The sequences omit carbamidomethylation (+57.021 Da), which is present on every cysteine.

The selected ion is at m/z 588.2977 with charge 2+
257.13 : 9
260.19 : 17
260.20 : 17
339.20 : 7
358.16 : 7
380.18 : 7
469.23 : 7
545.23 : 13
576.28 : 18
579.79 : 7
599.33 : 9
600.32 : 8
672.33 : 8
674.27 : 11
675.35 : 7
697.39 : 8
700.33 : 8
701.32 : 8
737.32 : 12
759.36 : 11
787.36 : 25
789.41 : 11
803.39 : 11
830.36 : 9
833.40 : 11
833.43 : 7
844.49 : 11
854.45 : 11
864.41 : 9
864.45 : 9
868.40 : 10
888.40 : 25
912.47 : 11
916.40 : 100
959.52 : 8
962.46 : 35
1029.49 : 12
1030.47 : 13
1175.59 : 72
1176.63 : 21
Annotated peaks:
* 260.20 = y2 +IK
* 844.49 = y7
* 959.52 = y8 +D
* 545.23 = b5
* 674.27 = b6 +E
* 787.36 = b7 +I
* 916.40 = b8 +E
* 1029.49 = b9 +I
* 759.36 = a7
* 579.79 = p-NH3 2+
* 1175.59 = p
Candidate: SEDGREIEIK
Reliability: almost certain, 99%
Calculated mass: 1174.5830 Da
Bonds covered: 7 of 9
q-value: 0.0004
Protein: Eukaryotic translation initiation factor 3 subunit F (eif3f, O43060)
Protein positions: 56-65
Order not fixed by the main ion series: S1-E2, G4-R5

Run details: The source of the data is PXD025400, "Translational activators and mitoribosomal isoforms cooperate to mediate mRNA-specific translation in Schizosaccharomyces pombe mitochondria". Species sampled: Schizosaccharomyces pombe 927. Anti-cMyc immunoprecipitation from mitochondria (Mg2+), short SDS-PAGE migration, Coomassie staining, in-gel trypsin digestion; nanoElute C18 Aurora column 100 min gradient, timsTOF Pro PASEF DDA, m/z 100-1700. Recorded for this sample: material: mitochondria; extract: anti-cMyc immunoprecipitate. Digestion enzyme: trypsin. Spectrometer: timsTOF Pro.